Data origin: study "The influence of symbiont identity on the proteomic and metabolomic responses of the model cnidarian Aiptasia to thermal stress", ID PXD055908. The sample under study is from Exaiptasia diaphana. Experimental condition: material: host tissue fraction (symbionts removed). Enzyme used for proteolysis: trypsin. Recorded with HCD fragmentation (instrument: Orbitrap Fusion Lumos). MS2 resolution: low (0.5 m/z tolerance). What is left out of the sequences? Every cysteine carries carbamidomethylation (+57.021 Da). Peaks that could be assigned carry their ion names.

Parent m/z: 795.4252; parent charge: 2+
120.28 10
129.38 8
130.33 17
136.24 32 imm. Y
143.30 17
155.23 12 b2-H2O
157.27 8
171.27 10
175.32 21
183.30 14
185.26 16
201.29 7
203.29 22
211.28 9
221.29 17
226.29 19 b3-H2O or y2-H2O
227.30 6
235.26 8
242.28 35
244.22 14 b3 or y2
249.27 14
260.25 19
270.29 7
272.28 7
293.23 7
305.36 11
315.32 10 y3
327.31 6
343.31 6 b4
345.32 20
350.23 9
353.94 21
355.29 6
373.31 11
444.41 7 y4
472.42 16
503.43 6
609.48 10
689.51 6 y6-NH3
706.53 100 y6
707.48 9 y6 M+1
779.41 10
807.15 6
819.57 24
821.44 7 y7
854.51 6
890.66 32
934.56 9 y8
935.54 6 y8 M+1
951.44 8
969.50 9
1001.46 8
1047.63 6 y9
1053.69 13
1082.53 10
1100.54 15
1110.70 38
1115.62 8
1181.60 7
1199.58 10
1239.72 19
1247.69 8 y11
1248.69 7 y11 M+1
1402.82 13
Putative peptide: ATAVAEILDVYEAPK [99%]
Monoisotopic mass: 1588.8348 Da
Intensity explained: 29%
Protein match: Uncharacterized protein (A0A913Y3E8)
Residues: 285-299